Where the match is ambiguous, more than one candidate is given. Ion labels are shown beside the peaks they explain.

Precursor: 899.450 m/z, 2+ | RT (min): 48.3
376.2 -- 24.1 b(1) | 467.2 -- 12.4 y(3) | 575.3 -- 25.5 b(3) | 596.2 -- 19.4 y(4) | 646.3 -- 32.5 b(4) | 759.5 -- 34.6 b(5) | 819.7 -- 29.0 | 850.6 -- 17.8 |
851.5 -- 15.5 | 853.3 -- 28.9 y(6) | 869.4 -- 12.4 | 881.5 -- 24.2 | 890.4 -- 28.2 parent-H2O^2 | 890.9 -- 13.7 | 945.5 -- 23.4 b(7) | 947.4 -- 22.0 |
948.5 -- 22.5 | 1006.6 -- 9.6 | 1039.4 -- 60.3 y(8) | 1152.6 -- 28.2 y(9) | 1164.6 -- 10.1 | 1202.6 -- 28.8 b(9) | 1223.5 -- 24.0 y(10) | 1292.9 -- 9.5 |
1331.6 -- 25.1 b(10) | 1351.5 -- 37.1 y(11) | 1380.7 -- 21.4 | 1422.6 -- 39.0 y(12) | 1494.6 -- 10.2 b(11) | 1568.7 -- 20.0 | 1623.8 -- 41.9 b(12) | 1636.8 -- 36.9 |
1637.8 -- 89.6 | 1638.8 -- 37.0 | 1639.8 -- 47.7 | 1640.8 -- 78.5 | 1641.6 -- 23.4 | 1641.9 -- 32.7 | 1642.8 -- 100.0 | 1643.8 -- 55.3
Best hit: [+304.2071]-AAQAIGEQEEYER - secure, 99%
Modified residues: a TMTpro tag on the N-terminus | Formula: C70[13C]7H121N19[15N]2O28 | Theoretical neutral mass: 1796.8865 Da | Bonds covered: 10 of 12 | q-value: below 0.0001 | From protein: DUF3151 domain-containing protein (KY5_4255, A0A291QCT4) | Organism: Streptomyces formicae | Observed mass: 1796.885 Da | Order not fixed by the main ion series: G6-E7, Q8-E9

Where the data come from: Derived from Streptomyces formicae. Sample conditions: material: whole-cell biomass; medium: SFM agar; time: 5 days growth. For digestion, trypsin was used. Spectra were recorded on Orbitrap Eclipse using CID fragmentation. The fragment scans are low resolution (about ±0.5 m/z).